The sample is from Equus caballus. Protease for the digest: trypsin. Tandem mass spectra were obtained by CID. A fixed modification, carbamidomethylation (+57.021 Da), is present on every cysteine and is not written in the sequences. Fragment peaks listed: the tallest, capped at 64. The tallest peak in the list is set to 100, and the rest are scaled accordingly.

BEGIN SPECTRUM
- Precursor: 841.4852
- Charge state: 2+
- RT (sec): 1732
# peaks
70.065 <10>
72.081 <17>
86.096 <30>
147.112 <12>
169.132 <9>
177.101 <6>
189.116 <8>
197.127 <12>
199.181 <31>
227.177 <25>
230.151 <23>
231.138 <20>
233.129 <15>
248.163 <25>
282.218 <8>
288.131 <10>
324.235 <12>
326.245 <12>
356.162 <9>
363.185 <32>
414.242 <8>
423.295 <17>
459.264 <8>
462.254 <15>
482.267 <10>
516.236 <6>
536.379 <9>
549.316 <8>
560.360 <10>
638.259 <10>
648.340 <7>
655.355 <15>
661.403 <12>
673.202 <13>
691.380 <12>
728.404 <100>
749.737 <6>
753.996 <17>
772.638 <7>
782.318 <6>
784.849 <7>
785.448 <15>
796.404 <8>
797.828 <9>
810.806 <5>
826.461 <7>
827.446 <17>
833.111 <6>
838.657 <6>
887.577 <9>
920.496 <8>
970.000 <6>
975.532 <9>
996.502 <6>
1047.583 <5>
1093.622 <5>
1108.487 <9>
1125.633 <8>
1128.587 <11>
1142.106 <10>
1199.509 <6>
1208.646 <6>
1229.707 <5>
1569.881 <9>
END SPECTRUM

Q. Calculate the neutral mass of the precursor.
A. With 1.00728 as the proton mass, (m/z − 1.00728) × 2 = 1680.956 Da.

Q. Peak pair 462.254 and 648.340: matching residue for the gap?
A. The difference is 186.086, which corresponds to tryptophan (W), residue mass 186.079.

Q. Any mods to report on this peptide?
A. No.

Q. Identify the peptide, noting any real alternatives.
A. LLPVLIHTFWVDTK [0.99]

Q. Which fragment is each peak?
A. immonium P 70.065; immonium V 72.081; immonium L/I 86.096; y1 147.112; int. PV-CO 169.132; int. PV 197.127; a2 199.181; b2 227.177; y2-H2O 230.151; y2-NH3 231.138; y2 248.163; int. VLI 326.245; y3 363.185; b4 423.295; y4 462.254; b5 536.379; y5 648.340; int. PVLIHT 661.403; y12^2 728.404; b8 887.577; y9-H2O 1128.587

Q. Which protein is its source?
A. Metaxin-1 (MTX1, F7DLU0), residues 313 to 326.

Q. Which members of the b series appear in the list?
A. b2, b4, b5 and b8.